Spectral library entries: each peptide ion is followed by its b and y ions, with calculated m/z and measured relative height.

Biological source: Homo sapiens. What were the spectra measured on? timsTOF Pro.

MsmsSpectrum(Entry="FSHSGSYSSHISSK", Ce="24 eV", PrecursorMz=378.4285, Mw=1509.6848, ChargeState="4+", peakList=[(234.145, 78, "y2"), (321.177, 100, "y3"), (434.261, 100, "y4"), (498.243, 72, "y9^2"), (571.320, 97, "y5"), (658.352, 72, "y6"), (745.384, 51, "y7")])

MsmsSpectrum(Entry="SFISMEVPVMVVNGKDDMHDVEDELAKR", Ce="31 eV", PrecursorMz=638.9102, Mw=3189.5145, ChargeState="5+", peakList=[(235.108, 53, "b2"), (348.192, 100, "b3"), (487.335, 41, "y4"), (616.378, 72, "y5"), (695.307, 48, "b6"), (731.405, 87, "y6"), (786.852, 46, "y13^2"), (794.375, 41, "b7"), (850.899, 48, "y14^2"), (860.447, 50, "y7"), (936.431, 77, "y16^2"), (959.516, 47, "y8"), (1074.543, 68, "y9"), (1199.080, 59, "y21^2")])

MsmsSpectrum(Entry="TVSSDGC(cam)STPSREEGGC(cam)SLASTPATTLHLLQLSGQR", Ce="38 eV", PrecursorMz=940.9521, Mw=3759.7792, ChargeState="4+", peakList=[(360.199, 69, "y3"), (447.231, 60, "y4"), (490.214, 26, "b5"), (526.304, 65, "y9^2"), (560.315, 87, "y5"), (633.370, 100, "y11^2"), (707.266, 45, "b7"), (747.312, 35, "b14^2"), (767.939, 55, "y14^2"), (801.458, 62, "y7"), (818.462, 22, "y15^2"), (861.979, 47, "y16^2"), (884.349, 77, "b17^2"), (895.346, 38, "b9"), (897.497, 57, "y17^2"), (997.555, 52, "y19^2"), (1051.601, 31, "y9")])